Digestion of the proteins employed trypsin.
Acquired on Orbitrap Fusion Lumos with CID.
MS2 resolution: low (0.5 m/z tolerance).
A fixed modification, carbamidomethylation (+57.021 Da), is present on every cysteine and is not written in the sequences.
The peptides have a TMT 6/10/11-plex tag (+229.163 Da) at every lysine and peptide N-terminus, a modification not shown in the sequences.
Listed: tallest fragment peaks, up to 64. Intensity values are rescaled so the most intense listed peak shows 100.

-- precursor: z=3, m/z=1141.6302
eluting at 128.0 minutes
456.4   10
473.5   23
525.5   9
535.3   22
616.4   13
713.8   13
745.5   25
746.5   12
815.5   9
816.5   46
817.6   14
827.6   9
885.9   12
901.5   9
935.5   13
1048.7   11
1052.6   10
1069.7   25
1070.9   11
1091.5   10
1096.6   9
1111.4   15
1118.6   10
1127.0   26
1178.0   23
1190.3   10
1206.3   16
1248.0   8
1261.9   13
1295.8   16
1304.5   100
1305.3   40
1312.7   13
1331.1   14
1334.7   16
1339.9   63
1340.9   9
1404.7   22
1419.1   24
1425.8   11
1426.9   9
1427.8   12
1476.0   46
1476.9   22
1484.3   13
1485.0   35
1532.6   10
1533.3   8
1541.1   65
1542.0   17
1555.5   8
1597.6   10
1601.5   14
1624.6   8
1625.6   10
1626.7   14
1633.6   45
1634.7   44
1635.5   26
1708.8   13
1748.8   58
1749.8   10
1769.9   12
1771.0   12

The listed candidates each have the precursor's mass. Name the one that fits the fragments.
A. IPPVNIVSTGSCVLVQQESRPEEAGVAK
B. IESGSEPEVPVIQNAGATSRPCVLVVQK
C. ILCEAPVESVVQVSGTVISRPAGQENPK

C (ILCEAPVESVVQVSGTVISRPAGQENPK). Count the b and y ions that match: 2 for A, 10 for B and 25 for C.

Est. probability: 99%
Interpreted peaks: 456.4 = b2 | 473.5 = y2 | 616.4 = b3 | 745.5 = b4 | 746.5 = b4 M+1 | 816.5 = b5 | 817.6 = b5 M+1 | 827.6 = y5-NH3 or b13²⁺ | 885.9 = y15²⁺ | 901.5 = y6 | 1048.7 = y18²⁺ | 1052.6 = y8-NH3 | 1069.7 = y8 | 1178.0 = b20²⁺ | 1206.3 = y21²⁺ | 1261.9 = b22²⁺ | 1304.5 = y23²⁺ | 1312.7 = y10 | 1339.9 = y24²⁺ | 1404.7 = y25²⁺ | 1419.1 = b25²⁺ | 1425.8 = y11 | 1476.0 = b26²⁺ | 1484.3 = y26²⁺ | 1541.1 = y27²⁺ | 1769.9 = y15 | 1771.0 = y15 M+1